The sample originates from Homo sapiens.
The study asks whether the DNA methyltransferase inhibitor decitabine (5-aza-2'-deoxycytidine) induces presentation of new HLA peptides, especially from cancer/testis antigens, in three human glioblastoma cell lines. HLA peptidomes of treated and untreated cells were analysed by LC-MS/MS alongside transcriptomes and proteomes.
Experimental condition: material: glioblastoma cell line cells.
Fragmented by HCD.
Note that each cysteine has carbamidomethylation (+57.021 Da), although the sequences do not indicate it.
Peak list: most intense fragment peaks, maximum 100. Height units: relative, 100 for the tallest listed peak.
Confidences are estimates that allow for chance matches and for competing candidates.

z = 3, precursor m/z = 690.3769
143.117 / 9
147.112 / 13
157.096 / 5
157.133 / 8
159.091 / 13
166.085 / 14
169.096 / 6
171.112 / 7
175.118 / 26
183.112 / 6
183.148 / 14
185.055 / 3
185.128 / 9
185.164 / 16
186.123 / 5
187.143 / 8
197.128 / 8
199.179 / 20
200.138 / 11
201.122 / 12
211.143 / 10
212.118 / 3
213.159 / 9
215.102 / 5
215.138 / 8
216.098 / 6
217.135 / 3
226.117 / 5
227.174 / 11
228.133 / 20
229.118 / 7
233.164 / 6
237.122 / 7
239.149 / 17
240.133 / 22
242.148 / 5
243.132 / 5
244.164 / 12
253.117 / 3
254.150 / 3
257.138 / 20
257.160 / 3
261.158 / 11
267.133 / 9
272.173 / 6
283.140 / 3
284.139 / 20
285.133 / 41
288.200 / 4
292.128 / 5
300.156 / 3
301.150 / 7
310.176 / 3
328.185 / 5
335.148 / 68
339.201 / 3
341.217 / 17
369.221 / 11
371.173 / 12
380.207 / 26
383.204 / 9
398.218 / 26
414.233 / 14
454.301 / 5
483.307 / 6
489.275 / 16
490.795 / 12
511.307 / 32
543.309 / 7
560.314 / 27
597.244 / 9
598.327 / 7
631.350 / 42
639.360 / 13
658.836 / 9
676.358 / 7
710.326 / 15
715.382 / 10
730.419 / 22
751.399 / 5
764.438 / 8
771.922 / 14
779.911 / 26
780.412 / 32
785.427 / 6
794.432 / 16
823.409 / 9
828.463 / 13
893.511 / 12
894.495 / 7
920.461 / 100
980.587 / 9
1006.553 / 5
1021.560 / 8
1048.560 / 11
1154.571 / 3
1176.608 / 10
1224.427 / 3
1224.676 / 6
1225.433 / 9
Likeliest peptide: HFLIPWVQKPIIFDCR
Confidence in the match: secure
Not ruled out: none
Modified residues: only the fixed ones; Share of listed intensity explained: 42%; Bonds covered: 12 of 15; Protein match: Prohibitin 1 (PHB1, P35232); Species: Homo sapiens
Peak annotations: y7 920.461; y2 335.148; b2 285.133; y12²⁺ isotope 780.412; b4 511.307; b3 398.218; y1 175.118; b3-H2O 380.207; y12²⁺ 779.911; a2 257.138; b6 794.432; y5 710.326; internal PWVQK 639.360; imm(W) 159.091; b7 893.511; y8 1048.560; y9 1176.608; y4 597.244; internal PWV 383.204; y6 823.409; b8 1021.560; a4 483.307